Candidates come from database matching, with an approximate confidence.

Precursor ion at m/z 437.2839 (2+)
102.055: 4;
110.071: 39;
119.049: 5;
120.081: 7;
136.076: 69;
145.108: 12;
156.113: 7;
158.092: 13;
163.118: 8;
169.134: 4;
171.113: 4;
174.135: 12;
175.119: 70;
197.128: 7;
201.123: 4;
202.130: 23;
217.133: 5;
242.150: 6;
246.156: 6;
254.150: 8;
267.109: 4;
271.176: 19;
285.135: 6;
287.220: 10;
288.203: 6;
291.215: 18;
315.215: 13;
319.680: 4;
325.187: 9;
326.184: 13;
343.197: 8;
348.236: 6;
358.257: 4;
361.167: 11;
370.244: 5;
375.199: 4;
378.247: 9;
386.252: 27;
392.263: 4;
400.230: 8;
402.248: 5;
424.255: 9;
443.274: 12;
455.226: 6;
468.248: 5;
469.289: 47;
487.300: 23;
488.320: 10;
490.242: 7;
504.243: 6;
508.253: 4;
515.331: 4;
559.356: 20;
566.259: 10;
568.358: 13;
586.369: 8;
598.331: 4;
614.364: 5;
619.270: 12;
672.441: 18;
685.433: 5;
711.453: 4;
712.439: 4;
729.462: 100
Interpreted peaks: {"intact tag": 145.108, "y1-NH3": 158.092, "a1": 174.135, "y1": 175.119, "int TV": 201.123, "b1": 202.130, "y2-NH3": 271.176, "a2": 287.220, "y2": 288.203, "b2": 315.215, "a3": 358.257, "y3-NH3": 370.244, "b3": 386.252, "b4-H2O": 469.289, "b4": 487.300, "y4": 488.320, "y5": 559.356, "b5-H2O": 568.358, "b5": 586.369, "y6": 672.441}
Proposed sequence: (itraq4)-GLATVIR
Assignment confidence: almost certain
Lower-ranked matches: none in contention
Modifications: an iTRAQ 4-plex tag on the N-terminus
Precursor error: -3.8 ppm
Bonds covered: 6 of 6
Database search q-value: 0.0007

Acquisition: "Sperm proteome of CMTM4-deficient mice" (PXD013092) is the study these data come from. The biological source of the sample is Mus musculus. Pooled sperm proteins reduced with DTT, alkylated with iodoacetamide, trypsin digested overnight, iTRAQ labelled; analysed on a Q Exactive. Recorded for this sample: material: sperm; itraq mix: Cmtm4 knockout and wild type. The peptides come from proteins digested with trypsin. What were the spectra measured on? Q Exactive.